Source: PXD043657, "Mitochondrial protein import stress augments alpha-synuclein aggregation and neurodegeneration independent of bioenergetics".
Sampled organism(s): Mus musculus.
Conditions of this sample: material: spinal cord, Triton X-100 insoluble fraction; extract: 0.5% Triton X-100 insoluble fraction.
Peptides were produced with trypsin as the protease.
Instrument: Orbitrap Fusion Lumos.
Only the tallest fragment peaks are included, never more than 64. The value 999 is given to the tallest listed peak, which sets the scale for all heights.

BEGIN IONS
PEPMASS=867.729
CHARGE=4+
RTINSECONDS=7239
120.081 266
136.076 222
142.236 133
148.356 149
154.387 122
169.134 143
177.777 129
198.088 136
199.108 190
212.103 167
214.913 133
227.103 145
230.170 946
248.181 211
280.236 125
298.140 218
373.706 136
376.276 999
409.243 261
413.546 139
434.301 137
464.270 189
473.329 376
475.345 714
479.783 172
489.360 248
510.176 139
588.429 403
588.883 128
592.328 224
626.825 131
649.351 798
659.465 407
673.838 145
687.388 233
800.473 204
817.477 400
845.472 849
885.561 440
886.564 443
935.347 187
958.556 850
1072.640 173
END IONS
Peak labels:
376.276 y1 +K(+229.16)
475.345 y2 +V
588.429 y3 +I
659.465 y4 +A
885.561 y6 +PE
464.270 b2 +(+229.16)-SF
592.328 b3 +Q
649.351 b4 +G
845.472 b6 +PV
958.556 b7 +L
817.477 a6
199.108 PE-CO internal
212.103 NP internal
227.103 PE internal
298.140 PEA internal
120.081 immonium F
230.170 tag ion
886.564 y6 iso1
Shortlist: {"(+229.16)-SFQGPVLIGSAQGGVNIEDVAAENPEAIVK(+229.16)": "highly likely, 90%"}
Share of listed intensity explained: 67%
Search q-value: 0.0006
Organism: Mus musculus
Observed mass: 3466.887 Da
Residues whose order the peaks leave open: S1-F2, P5-V6, I8-N24, P25-E26